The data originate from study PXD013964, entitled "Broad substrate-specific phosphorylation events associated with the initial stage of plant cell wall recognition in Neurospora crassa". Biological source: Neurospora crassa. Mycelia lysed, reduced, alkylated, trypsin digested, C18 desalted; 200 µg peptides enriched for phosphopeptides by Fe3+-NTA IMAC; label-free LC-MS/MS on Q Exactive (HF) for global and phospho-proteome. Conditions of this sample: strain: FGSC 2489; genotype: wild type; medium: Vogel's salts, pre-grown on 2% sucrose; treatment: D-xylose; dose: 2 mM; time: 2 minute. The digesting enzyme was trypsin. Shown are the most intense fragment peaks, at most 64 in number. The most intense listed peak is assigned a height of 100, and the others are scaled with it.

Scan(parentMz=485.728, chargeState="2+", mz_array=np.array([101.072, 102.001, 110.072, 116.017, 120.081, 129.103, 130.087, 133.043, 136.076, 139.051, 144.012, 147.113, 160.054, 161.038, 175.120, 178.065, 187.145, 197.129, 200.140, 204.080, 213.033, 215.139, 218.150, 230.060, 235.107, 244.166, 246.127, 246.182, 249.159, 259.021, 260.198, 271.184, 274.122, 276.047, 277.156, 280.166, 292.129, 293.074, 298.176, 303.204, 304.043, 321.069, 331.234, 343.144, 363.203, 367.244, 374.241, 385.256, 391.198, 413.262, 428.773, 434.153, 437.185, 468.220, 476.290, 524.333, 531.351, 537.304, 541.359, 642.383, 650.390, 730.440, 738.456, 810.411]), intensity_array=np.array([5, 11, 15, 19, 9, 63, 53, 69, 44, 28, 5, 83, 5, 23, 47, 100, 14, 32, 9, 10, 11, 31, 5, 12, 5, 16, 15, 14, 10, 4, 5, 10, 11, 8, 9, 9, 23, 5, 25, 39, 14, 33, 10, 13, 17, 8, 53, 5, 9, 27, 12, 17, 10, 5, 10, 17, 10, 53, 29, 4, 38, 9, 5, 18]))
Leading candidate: C(cam)C(cam)LYAGVK
Conf.: near certain
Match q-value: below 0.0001
From protein: Glutamine synthetase (gln-1, Q86ZF9)
Taxon: Neurospora crassa
Precursor neutral mass: 969.441 Da
Order taken from the database: none
Assigned peaks: 129.103 -> y1-H2O+, 130.087 -> y1-NH3+, 133.043 -> a1+, 136.076 -> Y immonium, 147.113 -> y1+, 246.182 -> y2+, 292.129 -> internal-YAG, 293.074 -> a2+, 303.204 -> y3+, 321.069 -> b2+, 374.241 -> y4+, 391.198 -> internal-YAGV, 434.153 -> b3+, 437.185 -> internal-C(cam)LY, 537.304 -> y5+, 650.390 -> y6+, 810.411 -> y7+